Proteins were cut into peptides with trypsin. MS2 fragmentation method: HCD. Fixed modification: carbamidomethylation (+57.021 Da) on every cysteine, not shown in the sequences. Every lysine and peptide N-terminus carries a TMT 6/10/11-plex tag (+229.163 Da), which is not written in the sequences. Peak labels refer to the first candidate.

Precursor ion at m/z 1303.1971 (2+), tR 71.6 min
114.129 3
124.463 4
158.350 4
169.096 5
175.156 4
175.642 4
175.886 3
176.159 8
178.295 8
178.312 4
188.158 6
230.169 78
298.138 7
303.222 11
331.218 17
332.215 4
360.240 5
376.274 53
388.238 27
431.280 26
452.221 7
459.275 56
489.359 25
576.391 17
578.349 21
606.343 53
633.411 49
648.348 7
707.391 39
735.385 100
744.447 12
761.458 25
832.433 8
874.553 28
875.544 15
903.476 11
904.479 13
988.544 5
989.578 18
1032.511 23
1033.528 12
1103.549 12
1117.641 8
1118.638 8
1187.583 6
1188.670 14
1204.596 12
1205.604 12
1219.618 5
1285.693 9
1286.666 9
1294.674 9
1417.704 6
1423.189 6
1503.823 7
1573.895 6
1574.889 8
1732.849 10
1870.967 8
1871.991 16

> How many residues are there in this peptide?
The peptide has 21 residues.

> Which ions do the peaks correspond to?
376.27 → y1 +K
489.36 → y2 +L
576.39 → y3 +S
633.41 → y4 +G
761.46 → y5 +Q
874.55 → y6 +L
989.58 → y7 +D
1117.64 → y8 +Q
1188.67 → y9 +A
1573.90 → y13
331.22 → b1 +T
388.24 → b2 +G
459.28 → b3 +A
606.34 → b4 +F
735.39 → b5 +E
832.43 → b6 +P
903.48 → b7 +A
1032.51 → b8 +E
1103.55 → b9 +A
1204.60 → b10 +T
1417.70 → b12 +VN
744.45 → y5-17
1285.69 → y10-17
303.22 → a1
360.24 → a2
431.28 → a3
578.35 → a4
707.39 → a5
1294.67 → precursor-17^2
169.10 → int. PA
298.14 → int. EPA
230.17 → whole tag
1118.64 → y8 isotope
1205.60 → b10 isotope
1574.89 → y13 isotope

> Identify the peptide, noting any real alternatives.
TGAFEPAEATVNAQDLQGSLK, probability 0.99

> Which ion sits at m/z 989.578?
m/z 989.578 is due to y7, that is, the last 7 residues (DLQGSLK), charge 1+.

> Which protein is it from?
Notchless protein homolog 1 (Nle1, Q8VEJ4, Mus musculus), residues 303 to 323.